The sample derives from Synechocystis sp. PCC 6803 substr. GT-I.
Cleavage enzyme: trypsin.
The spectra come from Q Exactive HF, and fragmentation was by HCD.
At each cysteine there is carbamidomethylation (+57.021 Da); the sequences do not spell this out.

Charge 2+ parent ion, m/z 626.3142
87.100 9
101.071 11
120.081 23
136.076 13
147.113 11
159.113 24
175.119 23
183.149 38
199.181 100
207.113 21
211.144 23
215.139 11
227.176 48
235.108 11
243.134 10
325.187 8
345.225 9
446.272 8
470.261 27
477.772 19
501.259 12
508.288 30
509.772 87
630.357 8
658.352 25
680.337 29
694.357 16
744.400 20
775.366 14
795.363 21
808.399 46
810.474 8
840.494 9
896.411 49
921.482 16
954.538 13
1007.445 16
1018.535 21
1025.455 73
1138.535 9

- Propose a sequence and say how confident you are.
  LLETDGDYGIR
Certainty: 99%

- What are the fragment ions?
  imm Y = 136.076; y1 = 175.119; a2 = 199.181; internal LE-CO = 215.139; b2 = 227.176; internal LE = 243.134; y3 = 345.225; y4 = 508.288; y6 = 680.337; y7 = 795.363; y8 = 896.411; y9-H2O = 1007.445; y9 = 1025.455; y10 = 1138.535